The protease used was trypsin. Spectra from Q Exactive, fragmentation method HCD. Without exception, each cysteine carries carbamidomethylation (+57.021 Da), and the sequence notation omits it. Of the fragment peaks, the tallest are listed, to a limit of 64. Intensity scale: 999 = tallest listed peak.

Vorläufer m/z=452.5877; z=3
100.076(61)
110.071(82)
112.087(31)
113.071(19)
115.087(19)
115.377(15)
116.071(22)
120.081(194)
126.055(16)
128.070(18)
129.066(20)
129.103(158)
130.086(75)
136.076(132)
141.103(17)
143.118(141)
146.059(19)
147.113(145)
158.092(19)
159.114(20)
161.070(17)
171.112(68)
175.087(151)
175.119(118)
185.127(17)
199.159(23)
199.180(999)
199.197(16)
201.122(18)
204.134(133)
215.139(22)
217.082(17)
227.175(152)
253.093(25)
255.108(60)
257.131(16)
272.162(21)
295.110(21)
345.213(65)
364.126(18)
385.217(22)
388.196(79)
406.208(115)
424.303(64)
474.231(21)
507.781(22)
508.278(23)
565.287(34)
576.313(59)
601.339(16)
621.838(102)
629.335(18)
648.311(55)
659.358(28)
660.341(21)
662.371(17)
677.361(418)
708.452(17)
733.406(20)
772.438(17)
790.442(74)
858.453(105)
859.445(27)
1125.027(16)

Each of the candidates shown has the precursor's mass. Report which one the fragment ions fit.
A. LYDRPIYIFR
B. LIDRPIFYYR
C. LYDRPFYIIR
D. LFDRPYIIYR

B fits best.

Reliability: secure
Ions assigned: imm(R-17) at 112.087; imm(F) at 120.081; imm(Y) at 136.076; y1-17 at 158.092; y1 at 175.119; a2 at 199.180; b2 at 227.175; y7(2+) at 507.781; y7(2+)+i at 508.278; y8(2+) at 565.287; y9(2+) at 621.838; y4 at 648.311; b6 at 708.452; y6 at 858.453